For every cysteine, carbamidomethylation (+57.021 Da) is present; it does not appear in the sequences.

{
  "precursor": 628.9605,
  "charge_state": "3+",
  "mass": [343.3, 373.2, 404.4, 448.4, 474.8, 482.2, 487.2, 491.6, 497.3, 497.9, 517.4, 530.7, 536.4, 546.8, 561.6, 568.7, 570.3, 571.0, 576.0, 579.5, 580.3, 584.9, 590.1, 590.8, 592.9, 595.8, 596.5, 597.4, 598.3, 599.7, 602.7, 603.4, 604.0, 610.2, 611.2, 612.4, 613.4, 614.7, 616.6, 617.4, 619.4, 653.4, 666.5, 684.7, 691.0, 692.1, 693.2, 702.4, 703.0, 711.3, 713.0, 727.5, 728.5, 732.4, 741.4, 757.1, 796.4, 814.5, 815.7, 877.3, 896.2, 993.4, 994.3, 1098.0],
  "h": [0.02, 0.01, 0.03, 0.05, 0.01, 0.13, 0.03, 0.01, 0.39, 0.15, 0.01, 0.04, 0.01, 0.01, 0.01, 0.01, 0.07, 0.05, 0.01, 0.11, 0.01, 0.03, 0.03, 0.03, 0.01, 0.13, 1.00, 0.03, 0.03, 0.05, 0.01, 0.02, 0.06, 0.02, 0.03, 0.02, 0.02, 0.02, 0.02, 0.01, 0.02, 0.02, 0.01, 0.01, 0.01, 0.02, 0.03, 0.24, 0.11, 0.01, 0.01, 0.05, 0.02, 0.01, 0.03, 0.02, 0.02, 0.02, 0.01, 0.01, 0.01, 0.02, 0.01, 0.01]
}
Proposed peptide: AHGTDPS(+79.97)PPMSPILGATR
ID confidence: 80%
Runners-up: AHGTDPSPPMS(+79.97)PILGATR [10%]
Precursor neutral mass: 1883.860 Da
Fragment ions, taking the likeliest candidate:
mz,ion
404.4,y4+
727.5,y7+
814.5,y8+
570.3,y11++
702.4,y13++
482.2,b5+
741.4,b14++
487.2,b10-H3PO4++
530.7,b11-H3PO4++
579.5,b12-H3PO4++ or b6+
596.5,precursor-H3PO4+++
728.5,y7+ isotope
815.7,y8+ isotope

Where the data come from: The biological material was derived from Arabidopsis thaliana. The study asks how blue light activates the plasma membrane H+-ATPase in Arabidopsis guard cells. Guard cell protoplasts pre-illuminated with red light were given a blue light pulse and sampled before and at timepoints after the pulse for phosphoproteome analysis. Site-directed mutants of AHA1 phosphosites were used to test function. The sample: material: guard cell protoplasts; extract: phosphopeptides (HAMMOC enrichment). Protein digestion was performed with trypsin. Mass spectrometer: LTQ Orbitrap. Low-resolution MS/MS; allow 0.5 m/z on fragment masses.